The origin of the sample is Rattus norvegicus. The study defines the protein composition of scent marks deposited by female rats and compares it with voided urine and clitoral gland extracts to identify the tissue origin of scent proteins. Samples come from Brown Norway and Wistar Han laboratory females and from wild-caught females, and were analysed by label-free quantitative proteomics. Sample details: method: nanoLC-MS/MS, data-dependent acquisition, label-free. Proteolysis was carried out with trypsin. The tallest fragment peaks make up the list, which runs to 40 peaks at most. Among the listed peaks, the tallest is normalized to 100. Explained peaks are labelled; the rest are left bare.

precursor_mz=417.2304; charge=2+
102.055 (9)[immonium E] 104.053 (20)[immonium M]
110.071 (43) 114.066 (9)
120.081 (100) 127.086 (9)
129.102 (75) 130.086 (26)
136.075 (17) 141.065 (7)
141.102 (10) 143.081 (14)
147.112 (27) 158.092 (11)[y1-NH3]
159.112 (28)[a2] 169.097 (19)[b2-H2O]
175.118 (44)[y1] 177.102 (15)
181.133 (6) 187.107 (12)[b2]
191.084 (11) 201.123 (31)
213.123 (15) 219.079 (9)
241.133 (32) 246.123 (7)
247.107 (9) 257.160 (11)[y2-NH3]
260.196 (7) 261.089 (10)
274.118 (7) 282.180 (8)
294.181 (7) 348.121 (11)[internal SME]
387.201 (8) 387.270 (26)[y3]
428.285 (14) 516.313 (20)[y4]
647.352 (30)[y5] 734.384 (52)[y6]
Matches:
1. VSMELVR - 99%
Mods: none
Formula: C35H64N10O11S
Mass error: -1.7 ppm
Bonds covered: 5 of 6
Organism: Rattus norvegicus